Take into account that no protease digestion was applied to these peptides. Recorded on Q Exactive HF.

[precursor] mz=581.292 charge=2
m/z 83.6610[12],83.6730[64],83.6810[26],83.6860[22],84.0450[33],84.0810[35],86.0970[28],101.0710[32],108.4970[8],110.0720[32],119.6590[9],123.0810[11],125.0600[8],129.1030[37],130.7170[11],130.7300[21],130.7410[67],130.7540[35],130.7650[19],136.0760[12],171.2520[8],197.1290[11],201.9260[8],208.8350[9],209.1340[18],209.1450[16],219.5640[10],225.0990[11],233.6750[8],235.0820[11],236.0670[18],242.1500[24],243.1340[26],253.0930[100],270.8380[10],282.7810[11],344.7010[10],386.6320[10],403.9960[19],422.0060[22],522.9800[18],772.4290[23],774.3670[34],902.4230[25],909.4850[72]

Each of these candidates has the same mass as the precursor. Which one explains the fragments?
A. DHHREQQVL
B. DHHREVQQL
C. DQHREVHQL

B
Looking at matched b and y ions, we get 3 for A, 5 for B and 1 for C.

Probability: 0.99
Annotation:
* 84.0450 = immonium E-H2O
* 86.0970 = immonium L/I
* 101.0710 = immonium Q
* 110.0720 = immonium H
* 225.0990 = a2+
* 235.0820 = b2-H2O+
* 242.1500 = y2-H2O+
* 243.1340 = y2-NH3+
* 253.0930 = b2+
* 772.4290 = y6+
* 774.3670 = b6+
* 902.4230 = b7+
* 909.4850 = y7+